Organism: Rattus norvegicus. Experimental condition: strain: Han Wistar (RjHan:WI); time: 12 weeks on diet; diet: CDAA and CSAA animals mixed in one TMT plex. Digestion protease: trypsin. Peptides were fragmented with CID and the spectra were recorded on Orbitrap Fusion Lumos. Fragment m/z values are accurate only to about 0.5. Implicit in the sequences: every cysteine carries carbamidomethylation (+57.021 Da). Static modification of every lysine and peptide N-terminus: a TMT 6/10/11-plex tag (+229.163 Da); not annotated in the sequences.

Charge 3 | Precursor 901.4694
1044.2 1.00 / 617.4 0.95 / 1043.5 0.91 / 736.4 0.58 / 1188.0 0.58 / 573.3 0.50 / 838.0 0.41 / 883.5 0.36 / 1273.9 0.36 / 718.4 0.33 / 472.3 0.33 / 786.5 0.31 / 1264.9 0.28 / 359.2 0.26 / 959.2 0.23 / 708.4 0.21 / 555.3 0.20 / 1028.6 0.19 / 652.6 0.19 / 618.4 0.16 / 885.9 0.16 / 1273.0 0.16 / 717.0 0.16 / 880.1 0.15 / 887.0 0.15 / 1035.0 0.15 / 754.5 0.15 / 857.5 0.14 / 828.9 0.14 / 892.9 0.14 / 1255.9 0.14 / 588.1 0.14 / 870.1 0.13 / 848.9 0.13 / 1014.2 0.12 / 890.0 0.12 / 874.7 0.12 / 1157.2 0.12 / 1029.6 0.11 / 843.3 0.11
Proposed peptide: VSQLEIELEEERTNADLLSER
Confidence: fairly confident
Mods: only the fixed ones; Error: -4.0 ppm; Cleavages seen: 9 of 20; Protein match: Cingulin-like 1 (Cgnl1, A0ABK0LKA5); Location: 1063-1083; Observed mass: 2701.386 Da
Matched peaks: 588.1 [y10 2+] | 617.4 [y5] | 618.4 [y5 13C] | 652.6 [y11 2+] | 717.0 [y12 2+] | 786.5 [b5] | 828.9 [y14-H2O 2+] | 838.0 [y14 2+] | 843.3 [b12 2+] | 959.2 [y16 2+] | 1028.6 [b7] | 1029.6 [b7 13C] | 1035.0 [b16-NH3 2+ or b16-H2O 2+] | 1043.5 [b16 2+] | 1188.0 [y20 2+] | 1255.9 [b20-H2O 2+] | 1264.9 [b20 2+]